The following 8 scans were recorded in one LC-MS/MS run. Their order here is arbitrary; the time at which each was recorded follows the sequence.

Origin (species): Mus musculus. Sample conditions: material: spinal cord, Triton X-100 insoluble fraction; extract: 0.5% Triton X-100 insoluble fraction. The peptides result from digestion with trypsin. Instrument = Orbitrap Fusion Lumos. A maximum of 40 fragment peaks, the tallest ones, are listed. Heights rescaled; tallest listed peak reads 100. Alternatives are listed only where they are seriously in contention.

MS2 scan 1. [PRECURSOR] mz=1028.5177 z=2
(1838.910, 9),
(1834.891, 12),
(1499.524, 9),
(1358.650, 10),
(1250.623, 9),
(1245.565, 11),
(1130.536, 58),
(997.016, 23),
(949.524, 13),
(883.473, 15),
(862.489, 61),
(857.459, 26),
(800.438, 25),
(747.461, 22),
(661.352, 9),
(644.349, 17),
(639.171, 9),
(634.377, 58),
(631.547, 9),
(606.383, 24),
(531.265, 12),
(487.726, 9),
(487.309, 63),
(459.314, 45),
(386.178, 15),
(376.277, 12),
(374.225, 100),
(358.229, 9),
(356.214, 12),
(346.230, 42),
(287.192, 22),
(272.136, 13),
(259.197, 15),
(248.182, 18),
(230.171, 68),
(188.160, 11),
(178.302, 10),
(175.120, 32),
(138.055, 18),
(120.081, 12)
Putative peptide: [+229.1629]-GSIFLDSC[+57.0215]M[+15.9949]GVIQNNR - 0.99
Assignments: 120.08 imm(F), 175.12 y1, 230.17 cleaved tag, 259.20 a1, 272.14 y2-NH3, 287.19 b1, 346.23 a2, 356.21 b2-H2O, 374.23 b2, 386.18 y3-NH3, 459.31 a3, 487.31 b3, 531.27 y4, 606.38 a4, 634.38 b4, 644.35 y5, 747.46 b5, 800.44 y7, 862.49 b6, 883.47 y8-CH4SO, 949.52 b7, 1130.54 y10-CH4SO, 1245.57 y11-CH4SO, 1358.65 y12-CH4SO
RT: 81.1 min

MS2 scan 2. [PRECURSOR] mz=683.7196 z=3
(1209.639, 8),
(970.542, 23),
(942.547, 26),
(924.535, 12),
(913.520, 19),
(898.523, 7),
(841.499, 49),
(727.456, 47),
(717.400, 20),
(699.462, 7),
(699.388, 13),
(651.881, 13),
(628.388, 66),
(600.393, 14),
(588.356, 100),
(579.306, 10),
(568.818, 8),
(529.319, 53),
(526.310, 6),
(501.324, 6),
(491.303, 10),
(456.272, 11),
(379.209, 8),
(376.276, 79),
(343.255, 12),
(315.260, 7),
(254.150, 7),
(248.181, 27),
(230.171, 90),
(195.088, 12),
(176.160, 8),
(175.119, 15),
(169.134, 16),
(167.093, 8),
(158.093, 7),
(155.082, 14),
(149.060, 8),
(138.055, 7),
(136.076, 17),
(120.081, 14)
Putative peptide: [+229.1629]-LGEVVNTHGPVEPDK[+229.1629] - 0.99
Assignments: 155.08 int(GP), 167.09 int(HG-CO), 195.09 int(HG), 230.17 cleaved tag, 254.15 int(GPV), 315.26 a1, 343.26 b1, 376.28 y1, 491.30 y2, 501.32 a3, 529.32 b3, 568.82 b9++, 588.36 y3, 600.39 a4, 628.39 b4, 699.39 y4-H2O, 699.46 a5, 717.40 y4, 727.46 b5, 841.50 b6, 913.52 y6, 924.54 b7-H2O, 942.55 b7, 970.54 y7
RT: 80.6 min

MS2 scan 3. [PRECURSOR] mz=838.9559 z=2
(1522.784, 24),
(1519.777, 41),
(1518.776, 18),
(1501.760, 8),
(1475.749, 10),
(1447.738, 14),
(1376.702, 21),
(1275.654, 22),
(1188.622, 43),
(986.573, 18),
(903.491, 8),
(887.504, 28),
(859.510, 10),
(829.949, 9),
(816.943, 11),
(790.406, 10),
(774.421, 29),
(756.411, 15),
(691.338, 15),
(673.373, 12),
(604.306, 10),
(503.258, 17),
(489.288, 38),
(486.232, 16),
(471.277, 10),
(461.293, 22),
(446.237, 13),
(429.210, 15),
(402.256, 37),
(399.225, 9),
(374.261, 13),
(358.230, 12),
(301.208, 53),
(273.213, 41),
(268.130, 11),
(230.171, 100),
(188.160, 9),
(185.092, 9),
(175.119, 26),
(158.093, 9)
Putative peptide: [+229.1629]-ATSPSTLVSTGPSSR - 0.99
Assignments: 158.09 y1-NH3, 175.12 y1, 185.09 int(SP), 230.17 cleaved tag, 273.21 a1, 301.21 b1, 374.26 a2, 399.23 int(PSTL), 402.26 b2, 429.21 y4-NH3, 446.24 y4, 461.29 a3, 471.28 b3-H2O, 486.23 y5-NH3, 489.29 b3, 503.26 y5, 604.31 y6, 673.37 b5, 691.34 y7, 756.41 b6-H2O, 774.42 b6, 790.41 y8, 829.95 precursor-H2O++, 859.51 a7, 887.50 b7, 903.49 y9, 986.57 b8, 1188.62 y12, 1275.65 y13, 1376.70 y14
RT: 56.8 min

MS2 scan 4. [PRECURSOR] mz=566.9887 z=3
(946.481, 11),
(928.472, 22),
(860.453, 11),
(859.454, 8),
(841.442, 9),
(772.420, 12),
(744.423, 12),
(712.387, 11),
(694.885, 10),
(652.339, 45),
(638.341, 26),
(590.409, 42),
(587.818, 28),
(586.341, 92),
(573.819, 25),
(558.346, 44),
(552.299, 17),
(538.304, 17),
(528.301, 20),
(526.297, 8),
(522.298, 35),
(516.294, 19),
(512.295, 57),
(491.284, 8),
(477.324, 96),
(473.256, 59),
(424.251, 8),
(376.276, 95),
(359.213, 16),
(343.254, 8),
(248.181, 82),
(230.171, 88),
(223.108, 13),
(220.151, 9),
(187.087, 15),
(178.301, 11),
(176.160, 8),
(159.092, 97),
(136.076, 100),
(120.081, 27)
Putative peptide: [+229.1629]-ENLWSSYLTK[+229.1629] - 0.99
Assignments: 136.08 imm(Y), 159.09 imm(W), 230.17 cleaved tag, 359.21 b1, 376.28 y1, 473.26 b2, 477.32 y2, 558.35 a3, 586.34 b3, 590.41 y3, 744.42 a4, 772.42 b4, 841.44 b5-H2O, 859.45 b5, 928.47 b6-H2O, 946.48 b6
RT: 99.8 min

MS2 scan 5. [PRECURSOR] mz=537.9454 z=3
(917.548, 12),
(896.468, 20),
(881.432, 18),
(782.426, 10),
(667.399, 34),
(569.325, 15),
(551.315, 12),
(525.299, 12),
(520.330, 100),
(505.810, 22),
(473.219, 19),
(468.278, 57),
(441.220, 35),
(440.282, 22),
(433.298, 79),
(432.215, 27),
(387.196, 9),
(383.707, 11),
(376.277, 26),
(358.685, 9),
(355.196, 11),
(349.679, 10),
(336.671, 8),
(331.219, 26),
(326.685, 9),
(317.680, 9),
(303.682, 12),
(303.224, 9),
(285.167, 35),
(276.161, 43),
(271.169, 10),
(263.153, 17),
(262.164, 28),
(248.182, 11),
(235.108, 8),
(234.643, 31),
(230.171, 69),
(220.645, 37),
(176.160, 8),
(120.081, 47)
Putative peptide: [+229.1629]-THTM[+15.9949]GGDFSGK[+229.1629] - 0.99
Assignments: 120.08 imm(F), 230.17 cleaved tag, 234.64 b2++, 235.11 int(FS), 276.16 b3-H2O++, 285.17 b3++, 303.22 a1, 331.22 b1, 349.68 b4-H2O++, 358.69 b4++, 376.28 y1, 387.20 b5++, 433.30 y2, 440.28 a2, 468.28 b2, 473.22 b7++, 520.33 y3, 551.32 b3-H2O, 569.33 b3, 667.40 y4, 782.43 y5, 881.43 b7-CH4SO, 896.47 y7
RT: 33.8 min

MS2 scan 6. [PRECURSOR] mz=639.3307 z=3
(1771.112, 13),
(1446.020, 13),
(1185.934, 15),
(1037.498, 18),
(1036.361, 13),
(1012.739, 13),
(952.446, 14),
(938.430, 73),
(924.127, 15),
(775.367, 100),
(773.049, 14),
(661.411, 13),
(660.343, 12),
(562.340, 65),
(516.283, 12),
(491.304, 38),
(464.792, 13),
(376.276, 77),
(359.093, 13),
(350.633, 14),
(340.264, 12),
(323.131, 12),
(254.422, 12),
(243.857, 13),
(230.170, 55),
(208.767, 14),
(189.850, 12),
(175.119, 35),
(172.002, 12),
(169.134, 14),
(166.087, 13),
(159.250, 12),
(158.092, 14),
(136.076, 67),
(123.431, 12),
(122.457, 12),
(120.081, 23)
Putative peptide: [+229.1629]-TEAEDYVM[+15.9949]AVADK[+229.1629] - 0.99
Assignments: 136.08 imm(Y), 230.17 cleaved tag, 376.28 y1, 491.30 y2, 562.34 y3, 660.34 b4, 661.41 y4, 775.37 b5, 938.43 b6, 1037.50 b7
RT: 94.0 min

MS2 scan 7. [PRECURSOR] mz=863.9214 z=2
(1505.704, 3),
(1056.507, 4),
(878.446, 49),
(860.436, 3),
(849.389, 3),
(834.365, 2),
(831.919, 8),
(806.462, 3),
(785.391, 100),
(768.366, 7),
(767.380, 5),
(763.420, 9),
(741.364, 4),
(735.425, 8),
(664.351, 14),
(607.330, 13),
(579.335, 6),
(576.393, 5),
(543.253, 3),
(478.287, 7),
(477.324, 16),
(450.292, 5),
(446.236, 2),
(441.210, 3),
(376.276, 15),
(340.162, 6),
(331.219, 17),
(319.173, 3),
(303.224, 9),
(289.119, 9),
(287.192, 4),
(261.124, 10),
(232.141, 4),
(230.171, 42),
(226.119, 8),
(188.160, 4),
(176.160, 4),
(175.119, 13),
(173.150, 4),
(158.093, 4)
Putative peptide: [+229.1629]-TFEGVDPQNTSM[+15.9949]R - 0.99
Assignments: 158.09 y1-NH3, 175.12 y1, 230.17 cleaved tag, 303.22 a1, 331.22 b1, 340.16 int(PQN), 441.21 int(PQNT), 446.24 y4-CH4SO, 450.29 a2, 478.29 b2, 579.34 a3, 607.33 b3, 664.35 b4, 735.43 a5, 763.42 b5, 785.39 y7-CH4SO, 831.92 precursor-CH4SO++, 849.39 y7, 860.44 b6-H2O, 878.45 b6, 1056.51 y10-CH4SO
RT: 58.1 min

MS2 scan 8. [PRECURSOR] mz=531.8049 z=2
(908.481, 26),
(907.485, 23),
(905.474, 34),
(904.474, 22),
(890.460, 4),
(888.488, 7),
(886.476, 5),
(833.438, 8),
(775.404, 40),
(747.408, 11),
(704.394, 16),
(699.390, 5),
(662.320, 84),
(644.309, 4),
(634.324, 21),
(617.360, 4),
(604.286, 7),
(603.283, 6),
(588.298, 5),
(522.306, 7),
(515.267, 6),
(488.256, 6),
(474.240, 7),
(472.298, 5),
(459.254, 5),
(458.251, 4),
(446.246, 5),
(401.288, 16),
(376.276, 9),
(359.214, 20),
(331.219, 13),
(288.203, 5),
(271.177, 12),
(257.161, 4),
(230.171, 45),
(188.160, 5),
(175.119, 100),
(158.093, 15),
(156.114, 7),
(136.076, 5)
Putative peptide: [+229.1629]-ESSELLR - 0.98
Assignments: 158.09 y1-NH3, 175.12 y1, 230.17 cleaved tag, 271.18 y2-NH3, 288.20 y2, 331.22 a1, 359.21 b1, 401.29 y3, 446.25 b2, 515.27 b3-H2O, 617.36 y5, 634.32 a4, 644.31 b4-H2O, 662.32 b4, 704.39 y6, 747.41 a5, 775.40 b5, 888.49 b6
RT: 46.5 min